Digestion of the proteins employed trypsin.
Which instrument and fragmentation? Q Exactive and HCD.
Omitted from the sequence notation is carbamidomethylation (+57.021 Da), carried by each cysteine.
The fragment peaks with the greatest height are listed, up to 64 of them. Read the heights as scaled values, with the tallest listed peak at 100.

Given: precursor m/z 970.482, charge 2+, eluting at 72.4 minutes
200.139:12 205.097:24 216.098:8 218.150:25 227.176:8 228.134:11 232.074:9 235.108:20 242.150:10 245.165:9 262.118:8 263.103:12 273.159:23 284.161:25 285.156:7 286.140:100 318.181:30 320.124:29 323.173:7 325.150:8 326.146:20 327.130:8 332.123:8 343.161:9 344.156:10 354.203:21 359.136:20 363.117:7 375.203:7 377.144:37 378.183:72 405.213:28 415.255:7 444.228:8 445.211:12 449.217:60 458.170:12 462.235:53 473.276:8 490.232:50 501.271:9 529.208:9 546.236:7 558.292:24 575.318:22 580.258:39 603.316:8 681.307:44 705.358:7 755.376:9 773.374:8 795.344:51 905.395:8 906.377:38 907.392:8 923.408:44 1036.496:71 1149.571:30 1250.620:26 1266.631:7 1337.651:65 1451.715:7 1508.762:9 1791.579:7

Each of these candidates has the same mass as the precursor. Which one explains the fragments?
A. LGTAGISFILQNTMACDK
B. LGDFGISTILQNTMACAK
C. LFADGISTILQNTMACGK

Candidate B.

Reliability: very high
Peak annotations: 218.15 -> y_2+ +AK | 378.18 -> y_3+ +C | 449.22 -> y_4+ +A | 580.26 -> y_5+ +M | 681.31 -> y_6+ +T | 795.34 -> y_7+ +N | 923.41 -> y_8+ +Q | 1036.50 -> y_9+ +L | 1149.57 -> y_10+ +I | 1250.62 -> y_11+ +T | 1337.65 -> y_12+ +S | 286.14 -> b_3+ +LGD | 490.23 -> b_5+ +FG | 603.32 -> b_6+ +I | 200.14 -> y_2-H2O+ | 905.40 -> y_8-H2O+ | 906.38 -> y_8-NH3+ | 773.37 -> b_8-H2O+ | 462.24 -> a_5+ | 575.32 -> a_6+ | 205.10 -> internal FG | 216.10 -> internal NT | 227.18 -> internal IL | 232.07 -> internal AC | 235.11 -> internal DF-CO | 242.15 -> internal LQ | 263.10 -> internal DF | 318.18 -> internal FGI | 320.12 -> internal GDF | 326.15 -> internal QNT-H2O | 344.16 -> internal QNT | 363.12 -> internal MAC | 377.14 -> internal GDFG | 405.21 -> internal FGIS | 415.26 -> internal ISTI